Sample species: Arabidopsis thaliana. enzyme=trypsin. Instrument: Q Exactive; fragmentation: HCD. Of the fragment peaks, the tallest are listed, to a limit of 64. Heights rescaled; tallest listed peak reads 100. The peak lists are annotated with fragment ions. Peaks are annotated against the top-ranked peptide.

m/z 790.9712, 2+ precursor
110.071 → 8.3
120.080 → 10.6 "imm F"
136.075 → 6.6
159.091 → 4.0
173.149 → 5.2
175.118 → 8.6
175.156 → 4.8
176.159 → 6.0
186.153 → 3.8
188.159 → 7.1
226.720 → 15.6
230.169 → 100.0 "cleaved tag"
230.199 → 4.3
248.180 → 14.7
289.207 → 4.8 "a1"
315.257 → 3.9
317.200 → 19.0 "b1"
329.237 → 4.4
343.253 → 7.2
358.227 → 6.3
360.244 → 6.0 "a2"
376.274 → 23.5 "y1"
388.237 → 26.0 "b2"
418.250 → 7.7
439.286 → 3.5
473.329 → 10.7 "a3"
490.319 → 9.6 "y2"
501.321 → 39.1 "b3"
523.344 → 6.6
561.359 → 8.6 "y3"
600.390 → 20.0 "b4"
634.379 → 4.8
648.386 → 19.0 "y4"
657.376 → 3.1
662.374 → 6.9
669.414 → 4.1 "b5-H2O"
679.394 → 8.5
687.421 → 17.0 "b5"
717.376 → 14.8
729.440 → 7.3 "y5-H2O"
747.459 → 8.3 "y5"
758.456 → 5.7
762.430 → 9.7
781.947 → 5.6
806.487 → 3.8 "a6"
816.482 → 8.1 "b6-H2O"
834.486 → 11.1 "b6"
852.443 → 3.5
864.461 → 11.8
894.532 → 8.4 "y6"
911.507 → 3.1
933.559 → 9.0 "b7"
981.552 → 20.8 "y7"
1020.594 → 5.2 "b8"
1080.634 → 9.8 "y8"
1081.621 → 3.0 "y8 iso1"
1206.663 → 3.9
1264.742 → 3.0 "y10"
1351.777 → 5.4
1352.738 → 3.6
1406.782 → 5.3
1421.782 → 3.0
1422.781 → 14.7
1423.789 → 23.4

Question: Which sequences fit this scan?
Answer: [TMT6plex]-SALVSFVSANK[TMT6plex] (firm, 99%)

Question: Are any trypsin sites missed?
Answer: No missed sites.